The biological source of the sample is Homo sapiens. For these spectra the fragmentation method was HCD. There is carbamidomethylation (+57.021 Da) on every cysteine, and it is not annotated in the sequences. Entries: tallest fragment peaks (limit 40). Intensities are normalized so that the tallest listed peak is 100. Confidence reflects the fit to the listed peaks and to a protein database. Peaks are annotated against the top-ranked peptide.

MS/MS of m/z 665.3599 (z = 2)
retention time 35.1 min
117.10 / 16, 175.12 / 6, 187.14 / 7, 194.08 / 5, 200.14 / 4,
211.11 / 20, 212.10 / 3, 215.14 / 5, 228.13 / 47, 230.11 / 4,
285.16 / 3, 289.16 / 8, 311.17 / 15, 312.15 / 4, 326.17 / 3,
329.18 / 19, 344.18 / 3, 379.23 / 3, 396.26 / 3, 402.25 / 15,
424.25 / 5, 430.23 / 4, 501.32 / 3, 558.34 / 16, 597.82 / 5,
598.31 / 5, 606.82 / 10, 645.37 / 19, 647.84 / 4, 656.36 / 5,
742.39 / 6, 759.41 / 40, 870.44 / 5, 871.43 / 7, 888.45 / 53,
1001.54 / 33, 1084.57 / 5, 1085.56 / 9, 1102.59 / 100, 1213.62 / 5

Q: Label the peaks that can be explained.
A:
ion	m/z
y1 +R	175.12
y2 +N	289.16
y3 +L	402.25
y4 +V	501.32
y5 +G	558.34
y6 +S	645.37
y7 +N	759.41
y8 +E	888.45
y9 +L	1001.54
y10 +T	1102.59
b2 +VQ	228.13
b3 +T	329.18
y7-17	742.39
y8-18	870.44
y8-17	871.43
y10-18	1084.57
y10-17	1085.56
y11-17	1213.62
y11-18^2	606.82
b2-17	211.11
b3-18	311.17
b4-18	424.25
a2	200.14
precursor-18^2	656.36
internal TL-28	187.14
internal QT-18	212.10
internal TL	215.14
internal QT	230.11
internal TLE-18	326.17
internal TLE	344.18

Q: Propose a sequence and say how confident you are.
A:
- VQTLENSGVLNR | very high

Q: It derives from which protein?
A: Centrosomal protein 43 (CEP43, O95684), residues 21 to 32.

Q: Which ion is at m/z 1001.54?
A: Peak at m/z 1001.54, assigned y9: the last 9 residues (LENSGVLNR), charge 1+.